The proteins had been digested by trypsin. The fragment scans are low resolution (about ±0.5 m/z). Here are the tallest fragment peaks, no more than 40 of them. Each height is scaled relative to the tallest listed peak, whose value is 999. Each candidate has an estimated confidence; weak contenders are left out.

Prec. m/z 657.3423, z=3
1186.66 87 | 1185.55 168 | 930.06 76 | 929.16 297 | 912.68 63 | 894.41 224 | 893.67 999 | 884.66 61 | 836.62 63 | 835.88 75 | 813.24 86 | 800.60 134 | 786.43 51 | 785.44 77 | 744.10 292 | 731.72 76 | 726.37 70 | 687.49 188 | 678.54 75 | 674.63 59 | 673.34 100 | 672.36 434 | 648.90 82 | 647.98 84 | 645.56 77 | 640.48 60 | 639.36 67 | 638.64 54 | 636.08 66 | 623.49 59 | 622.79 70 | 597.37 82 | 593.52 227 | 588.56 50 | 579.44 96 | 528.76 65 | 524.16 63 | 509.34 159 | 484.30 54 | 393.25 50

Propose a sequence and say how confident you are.
IADALLESKDEIYYAQK (confidence 0.99)

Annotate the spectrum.
393.25 y6++
484.30 b5
509.34 y4
528.76 b10++
579.44 y9++ or b6-H2O
593.52 b11++
597.37 b6
622.79 y10++
672.36 y5
673.34 y5 iso1
687.49 y11++
726.37 b7
744.10 y12++
785.44 y6
786.43 y6 iso1
800.60 y13++
813.24 b14++
835.88 y14++
893.67 y15++
912.68 b16++
929.16 y16++
1185.55 b11
1186.66 b11 iso1

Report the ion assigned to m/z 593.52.
m/z 593.52 is due to b11++, that is, the first 11 residues (IADALLESKDE), charge 2+.

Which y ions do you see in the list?
y4, y5, y6, y10, y11, y12, y13, y14, y15 and y16.

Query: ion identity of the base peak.
Ion y15++ is the peak at m/z 893.67: the last 15 residues (DALLESKDEIYYAQK), charge 2+.

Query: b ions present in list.
b5, b6, b7, b10, b11, b14 and b16.